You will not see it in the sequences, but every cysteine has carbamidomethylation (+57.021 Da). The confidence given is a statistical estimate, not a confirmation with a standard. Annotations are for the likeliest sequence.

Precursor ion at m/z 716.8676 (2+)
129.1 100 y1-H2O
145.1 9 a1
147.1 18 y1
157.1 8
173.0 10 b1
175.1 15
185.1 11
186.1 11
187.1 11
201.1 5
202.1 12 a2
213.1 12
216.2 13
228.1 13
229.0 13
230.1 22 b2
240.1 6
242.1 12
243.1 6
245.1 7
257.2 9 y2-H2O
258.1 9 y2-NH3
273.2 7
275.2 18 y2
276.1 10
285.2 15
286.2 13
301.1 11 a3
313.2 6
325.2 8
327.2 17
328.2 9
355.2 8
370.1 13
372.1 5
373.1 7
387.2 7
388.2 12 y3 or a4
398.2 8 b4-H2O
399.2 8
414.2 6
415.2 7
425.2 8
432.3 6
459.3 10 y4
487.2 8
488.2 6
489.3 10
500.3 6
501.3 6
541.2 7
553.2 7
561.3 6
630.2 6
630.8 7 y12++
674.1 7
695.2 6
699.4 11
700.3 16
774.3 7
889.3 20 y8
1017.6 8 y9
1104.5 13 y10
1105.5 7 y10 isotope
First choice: [+43.0058]-EGVSKDDAEALKK
Probability correct: 0.90
Next best: none
Calculated monoisotopic mass: 1431.7205 Da | Mass error: +0.1 ppm | Species: Escherichia coli | Observed mass: 1431.721 Da

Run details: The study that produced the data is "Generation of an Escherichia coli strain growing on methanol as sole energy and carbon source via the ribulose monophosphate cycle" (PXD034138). The biological material was derived from Escherichia coli. Sample details: material: cells. Digestion protease: trypsin. Run on Orbitrap Fusion Lumos. Low-resolution MS/MS; allow 0.5 m/z on fragment masses.